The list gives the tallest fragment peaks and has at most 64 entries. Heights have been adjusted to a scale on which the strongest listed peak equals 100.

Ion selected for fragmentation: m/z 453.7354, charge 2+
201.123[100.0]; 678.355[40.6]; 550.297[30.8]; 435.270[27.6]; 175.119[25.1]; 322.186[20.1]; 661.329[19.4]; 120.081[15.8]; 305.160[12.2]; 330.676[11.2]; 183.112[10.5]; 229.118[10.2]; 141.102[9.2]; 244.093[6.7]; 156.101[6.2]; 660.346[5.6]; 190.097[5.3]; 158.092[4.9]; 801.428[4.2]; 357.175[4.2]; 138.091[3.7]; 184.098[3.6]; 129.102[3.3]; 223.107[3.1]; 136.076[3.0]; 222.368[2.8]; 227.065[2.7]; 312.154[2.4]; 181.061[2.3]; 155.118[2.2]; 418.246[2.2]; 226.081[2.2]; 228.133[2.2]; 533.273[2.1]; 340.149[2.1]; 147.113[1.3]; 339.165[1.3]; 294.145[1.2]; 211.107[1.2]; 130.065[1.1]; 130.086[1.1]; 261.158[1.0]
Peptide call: DLQDLFR [0.70]; or DLQDIFR [0.30]
The sequence fits with Ile and with Leu.
Precursor neutral mass: 905.456 Da
Fragment ions (top candidate): 175.119 [y1], 322.186 [y2], 435.270 [y3], 550.297 [y4], 678.355 [y5], 229.118 [b2], 357.175 [b3], 158.092 [y1-17], 305.160 [y2-17], 418.246 [y3-17], 533.273 [y4-17], 660.346 [y5-18], 661.329 [y5-17], 330.676 [y5-18^2+], 211.107 [b2-18], 339.165 [b3-18], 340.149 [b3-17], 201.123 [a2], 244.093 [int(QD)], 261.158 [int(LF)], 120.081 [imm(F)]

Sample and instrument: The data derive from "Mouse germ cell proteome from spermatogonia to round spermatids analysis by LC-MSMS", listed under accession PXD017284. The sample originates from Mus musculus. Experimental condition: material: male germ cells; time: round spermatids; fraction: fraction 1. Digestion protease: trypsin. Instrument: Q Exactive HF; fragmentation: HCD.